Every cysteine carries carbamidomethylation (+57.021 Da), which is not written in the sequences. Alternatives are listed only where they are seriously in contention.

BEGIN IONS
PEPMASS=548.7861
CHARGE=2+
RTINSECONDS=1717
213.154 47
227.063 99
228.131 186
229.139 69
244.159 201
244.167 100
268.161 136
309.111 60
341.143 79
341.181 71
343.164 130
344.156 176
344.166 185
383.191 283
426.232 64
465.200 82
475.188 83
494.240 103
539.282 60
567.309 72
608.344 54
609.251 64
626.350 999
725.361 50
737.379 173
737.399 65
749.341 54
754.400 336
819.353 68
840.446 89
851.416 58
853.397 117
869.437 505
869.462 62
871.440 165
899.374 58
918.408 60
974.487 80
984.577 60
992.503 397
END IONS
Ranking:
#1 NLDQPLGDPK | 90%
Chemical formula: C47H77N13O17 | Matched intensity: 53% | Cleavages seen: 4 of 9 | Neutral mass: 1095.558 Da
Peak labels:
b2 228.13
y2 244.17
DQP internal 341.14
y3-18 341.18
b3 343.16
PLGD internal 383.19
y6-18 608.34
y6 626.35
y7-17 737.38
y7 754.40
y8-18 851.42
b8 853.40
y8 869.44

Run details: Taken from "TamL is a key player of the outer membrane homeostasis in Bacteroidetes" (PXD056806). Taxonomy: Flavobacterium johnsoniae. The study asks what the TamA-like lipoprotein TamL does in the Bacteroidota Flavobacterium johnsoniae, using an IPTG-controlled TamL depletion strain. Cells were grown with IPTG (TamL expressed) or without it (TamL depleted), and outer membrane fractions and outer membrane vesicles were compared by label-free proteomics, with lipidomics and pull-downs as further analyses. Conditions of this sample: medium: CYE medium. The peptides result from digestion with trypsin. Instrument for these spectra: timsTOF Pro.